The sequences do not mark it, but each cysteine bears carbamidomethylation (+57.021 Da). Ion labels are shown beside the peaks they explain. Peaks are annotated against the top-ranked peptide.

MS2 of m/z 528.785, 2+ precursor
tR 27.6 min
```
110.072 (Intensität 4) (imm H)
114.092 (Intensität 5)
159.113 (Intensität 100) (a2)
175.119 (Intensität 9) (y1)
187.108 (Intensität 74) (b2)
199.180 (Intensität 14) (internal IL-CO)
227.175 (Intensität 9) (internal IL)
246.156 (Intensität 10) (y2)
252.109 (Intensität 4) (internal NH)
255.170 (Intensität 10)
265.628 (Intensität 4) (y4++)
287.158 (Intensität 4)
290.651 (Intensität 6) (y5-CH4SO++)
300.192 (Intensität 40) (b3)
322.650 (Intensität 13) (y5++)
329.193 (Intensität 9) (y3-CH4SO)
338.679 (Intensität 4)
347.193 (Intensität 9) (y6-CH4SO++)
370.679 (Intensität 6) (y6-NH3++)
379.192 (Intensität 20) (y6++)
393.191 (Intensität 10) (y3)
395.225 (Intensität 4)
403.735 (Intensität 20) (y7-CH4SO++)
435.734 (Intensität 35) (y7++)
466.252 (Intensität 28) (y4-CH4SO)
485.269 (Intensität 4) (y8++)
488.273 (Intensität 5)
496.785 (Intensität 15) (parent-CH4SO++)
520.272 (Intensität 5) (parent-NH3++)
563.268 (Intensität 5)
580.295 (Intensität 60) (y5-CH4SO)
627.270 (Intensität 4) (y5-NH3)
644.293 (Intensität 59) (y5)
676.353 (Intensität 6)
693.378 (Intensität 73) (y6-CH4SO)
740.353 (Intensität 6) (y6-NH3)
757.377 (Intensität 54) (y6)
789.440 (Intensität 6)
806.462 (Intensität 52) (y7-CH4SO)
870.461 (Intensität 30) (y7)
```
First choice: SVILNHM[+15.9949]AR
Certainty: 0.99
Other contenders: none
Theoretical neutral mass: 1055.5546 Da; Matched intensity: 94%; Bonds covered: 8 of 8; Protein: Zinc finger protein 277 (ZNF277, Q9NRM2); Position in protein: 187-195; Species: Homo sapiens; Precursor neutral mass: 1055.555 Da

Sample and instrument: The sample originates from Homo sapiens. Protein cleavage by trypsin. Which fragmentation method? HCD.